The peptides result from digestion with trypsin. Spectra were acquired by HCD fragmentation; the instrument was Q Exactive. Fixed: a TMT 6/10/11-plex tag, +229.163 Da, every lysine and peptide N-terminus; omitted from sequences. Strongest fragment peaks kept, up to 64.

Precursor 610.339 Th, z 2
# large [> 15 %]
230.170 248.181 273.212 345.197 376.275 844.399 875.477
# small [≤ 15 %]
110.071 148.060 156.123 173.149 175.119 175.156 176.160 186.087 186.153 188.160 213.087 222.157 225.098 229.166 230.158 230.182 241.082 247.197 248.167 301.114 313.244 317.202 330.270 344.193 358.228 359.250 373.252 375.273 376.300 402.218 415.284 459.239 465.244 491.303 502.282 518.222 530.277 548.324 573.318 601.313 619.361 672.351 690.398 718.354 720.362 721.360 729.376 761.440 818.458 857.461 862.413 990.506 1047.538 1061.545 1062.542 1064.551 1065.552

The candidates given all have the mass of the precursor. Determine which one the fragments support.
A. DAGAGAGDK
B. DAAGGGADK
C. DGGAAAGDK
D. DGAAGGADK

C, peptide DGGAAAGDK. Ion types: b and y; matched: 10 for A, 8 for B, 16 for C and 10 for D.

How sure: 99%
Fragment annotation:
186.09 GGA internal
230.17 whole tag
317.20 a1+
345.20 b1+
359.25 y1-NH3+
376.28 y1+
402.22 b2+
459.24 b3+
491.30 y2+
502.28 a4+
530.28 b4+
548.32 y3+
573.32 a5+
601.31 b5+
619.36 y4+
672.35 b6+
690.40 y5+
729.38 b7+
761.44 y6+
818.46 y7+
844.40 b8+
857.46 y8-H2O+
875.48 y8+